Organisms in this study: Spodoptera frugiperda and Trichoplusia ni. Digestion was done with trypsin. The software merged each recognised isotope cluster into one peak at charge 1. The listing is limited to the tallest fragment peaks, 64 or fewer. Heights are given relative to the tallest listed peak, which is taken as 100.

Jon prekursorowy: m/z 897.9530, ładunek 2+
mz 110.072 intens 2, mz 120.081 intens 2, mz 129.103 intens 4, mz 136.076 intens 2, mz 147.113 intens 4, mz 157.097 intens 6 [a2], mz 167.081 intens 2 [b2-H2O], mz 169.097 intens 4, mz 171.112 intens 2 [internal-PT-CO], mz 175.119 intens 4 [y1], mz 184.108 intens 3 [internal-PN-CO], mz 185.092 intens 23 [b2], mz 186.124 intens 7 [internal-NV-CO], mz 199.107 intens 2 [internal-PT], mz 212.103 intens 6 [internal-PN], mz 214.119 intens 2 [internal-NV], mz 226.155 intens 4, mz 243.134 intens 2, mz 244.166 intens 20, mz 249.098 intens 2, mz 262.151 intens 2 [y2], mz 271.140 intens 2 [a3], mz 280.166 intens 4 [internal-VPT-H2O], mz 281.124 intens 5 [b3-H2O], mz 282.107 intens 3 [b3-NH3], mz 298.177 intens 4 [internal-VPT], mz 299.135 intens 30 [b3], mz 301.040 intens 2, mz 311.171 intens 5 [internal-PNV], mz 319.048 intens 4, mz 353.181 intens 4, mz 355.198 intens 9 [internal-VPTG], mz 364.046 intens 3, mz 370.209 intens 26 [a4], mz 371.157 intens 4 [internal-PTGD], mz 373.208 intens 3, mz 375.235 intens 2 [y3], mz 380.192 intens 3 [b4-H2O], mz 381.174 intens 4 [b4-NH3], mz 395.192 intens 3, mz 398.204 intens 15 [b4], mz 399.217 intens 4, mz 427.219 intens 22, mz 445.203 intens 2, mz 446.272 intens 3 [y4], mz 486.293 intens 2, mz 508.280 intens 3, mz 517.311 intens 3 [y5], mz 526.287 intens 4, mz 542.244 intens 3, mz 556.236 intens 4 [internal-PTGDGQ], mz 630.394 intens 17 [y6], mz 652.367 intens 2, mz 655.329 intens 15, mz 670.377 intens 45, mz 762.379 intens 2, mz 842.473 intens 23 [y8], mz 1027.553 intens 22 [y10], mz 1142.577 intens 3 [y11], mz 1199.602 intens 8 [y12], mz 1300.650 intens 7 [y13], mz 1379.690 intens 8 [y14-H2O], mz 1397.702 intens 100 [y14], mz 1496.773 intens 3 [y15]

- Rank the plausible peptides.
  SPNVPTGDGQPDLAALSR (high)